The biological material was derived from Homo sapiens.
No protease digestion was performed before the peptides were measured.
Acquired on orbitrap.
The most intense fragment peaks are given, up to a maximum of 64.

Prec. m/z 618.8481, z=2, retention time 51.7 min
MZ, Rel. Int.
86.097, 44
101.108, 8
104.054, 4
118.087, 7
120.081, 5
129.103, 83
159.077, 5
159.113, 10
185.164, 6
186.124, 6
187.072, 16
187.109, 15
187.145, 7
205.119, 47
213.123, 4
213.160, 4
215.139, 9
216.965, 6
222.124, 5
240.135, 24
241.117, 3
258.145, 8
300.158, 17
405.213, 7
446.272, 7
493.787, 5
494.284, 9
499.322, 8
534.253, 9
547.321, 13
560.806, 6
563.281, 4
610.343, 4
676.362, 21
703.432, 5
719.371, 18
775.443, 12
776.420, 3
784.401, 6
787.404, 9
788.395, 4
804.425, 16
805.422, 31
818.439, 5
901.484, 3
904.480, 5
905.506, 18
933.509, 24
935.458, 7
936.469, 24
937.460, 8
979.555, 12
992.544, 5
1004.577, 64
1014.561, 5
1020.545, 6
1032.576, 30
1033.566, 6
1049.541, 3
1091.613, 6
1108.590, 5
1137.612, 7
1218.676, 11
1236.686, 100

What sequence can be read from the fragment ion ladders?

Precursor record: m/z 618.8481 | charge 2+ | neutral mass 1235.682 Da.

y ions in order from the C-terminus, measured from water plus a proton (19.018):
y1 118.087: +99.069 = V
y2 205.119: +87.032 = S
y? 703.432: +498.313 = an unassigned stretch
y? 979.555: +276.123 = a gap that may be E + F (this step gives no order)
y? 1108.590: +129.035 = E
Step from the last y ion to MH+: 128.10 = K

The b-ion series, read from the N-terminus, with a start of 1.007 (one proton):
b2 258.145: +257.138 = a gap that may be E + K, or R + T (this step gives no order)
b3 405.213: +147.068 = F
b4 534.253: +129.040 = E
b6 719.371: +185.118 = a gap that may be G + K (this step gives no order)
b8 933.509: +214.138 = a gap that may be L/I + T (this step gives no order)
b9 1032.576: +99.067 = V
Final b -> MH+ less water: 186.10 = a gap that may be S + V (this step gives no order)

Reading, N- to C-terminus: KEFE(185.118 Da)(214.138 Da)VSV (unresolved stretches are given as masses).

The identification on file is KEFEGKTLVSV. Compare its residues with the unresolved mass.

185.118 = GK (calculated 185.116)
214.138 = TL (calculated 214.132)
The peptide's calculated mass is 1235.676 Da.

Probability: 99%
Peaks accounted for:
1236.686 precursor
1004.577 a9
205.119 y2
86.097 immonium L/I
1032.576 b9
240.135 b2-18
933.509 b8
719.371 b6
905.506 a8
187.109 y2-18
979.555 y9
534.253 b4
101.108 a1
258.145 b2
118.087 y1
405.213 b3
703.432 y7
1108.590 y10
120.081 immonium F
1014.561 b9-18
241.117 b2-17
Apparently also in the isolation window: GEIMQETGTRI, 2+, precursor 617.81. Ions: b2 187.072, b3 300.158, y4 446.272, y5 547.321, y6 676.362, y7 804.425, y8 935.458